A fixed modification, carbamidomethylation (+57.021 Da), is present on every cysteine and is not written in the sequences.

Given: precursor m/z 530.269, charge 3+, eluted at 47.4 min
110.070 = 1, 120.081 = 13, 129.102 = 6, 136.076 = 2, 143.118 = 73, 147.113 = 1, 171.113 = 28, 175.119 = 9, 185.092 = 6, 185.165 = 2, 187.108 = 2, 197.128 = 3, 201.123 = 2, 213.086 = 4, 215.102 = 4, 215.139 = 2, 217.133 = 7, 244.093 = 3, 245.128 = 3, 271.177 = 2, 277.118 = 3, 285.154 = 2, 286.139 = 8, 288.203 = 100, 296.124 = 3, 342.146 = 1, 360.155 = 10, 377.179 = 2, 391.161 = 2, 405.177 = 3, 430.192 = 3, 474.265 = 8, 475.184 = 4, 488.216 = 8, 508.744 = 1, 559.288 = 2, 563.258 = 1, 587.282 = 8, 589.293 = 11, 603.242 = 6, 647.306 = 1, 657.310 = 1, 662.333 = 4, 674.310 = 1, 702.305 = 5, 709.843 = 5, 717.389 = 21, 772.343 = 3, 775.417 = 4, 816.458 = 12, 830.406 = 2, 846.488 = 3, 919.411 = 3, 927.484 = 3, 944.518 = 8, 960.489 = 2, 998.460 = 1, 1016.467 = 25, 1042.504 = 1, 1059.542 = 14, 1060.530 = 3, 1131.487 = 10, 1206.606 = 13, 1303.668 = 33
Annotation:
| m/z | ion |
|---|---|
| 120.08 | imm(F) |
| 143.12 | a2 |
| 171.11 | b2 |
| 175.12 | y1 |
| 185.09 | internal DP-CO |
| 187.11 | internal VD-CO |
| 213.09 | internal DP |
| 215.10 | internal VD |
| 217.13 | internal PF-CO |
| 244.09 | internal DQ |
| 245.13 | internal PF |
| 271.18 | y2-NH3 |
| 286.14 | b3 |
| 288.20 | y2 |
| 360.16 | internal DPF |
| 391.16 | internal FDQ |
| 430.19 | internal KDAD |
| 474.27 | y4 |
| 475.18 | internal DPFD |
| 488.22 | internal PFDQ |
| 587.28 | internal PFDQV |
| 589.29 | y5 |
| 709.84 | y12++ |
| 717.39 | y6 |
| 816.46 | y7 |
| 927.48 | y8-NH3 |
| 944.52 | y8 |
| 1059.54 | y9 |
| 1206.61 | y10 |
| 1303.67 | y11 |
First choice: AVDPFDQVKDADIR (very strong)
Chemical formula: C69H109N19O24
Calculated monoisotopic mass: 1587.7893 Da
Share of listed intensity explained: 79%
Backbone bonds with an ion: 11 of 13
Taxon: Sordaria macrospora
Neutral mass: 1587.785 Da
Residues the ladder does not order: A1-V2, A11-D12

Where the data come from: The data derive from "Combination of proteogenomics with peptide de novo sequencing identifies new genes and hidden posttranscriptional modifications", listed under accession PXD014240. Origin (species): Sordaria macrospora. Proteogenomics study refining the genome annotation of the model fungus Sordaria macrospora by combining database searches, six-frame translation and de novo peptide sequencing. Wild-type mycelium was grown in different media (BMM, CM, SWG) and for different times (2 to 7 days) to cover developmental and physiological states, including detection of A-to-I RNA editing events. Experimental condition: strain: R19027 (wild type); genotype: wild type; genome: PRJNA391581; material: mycelium; time: 7 days; medium: BMM liquid medium; method: trypsin digestion, pH 8. Digestion of the proteins employed trypsin.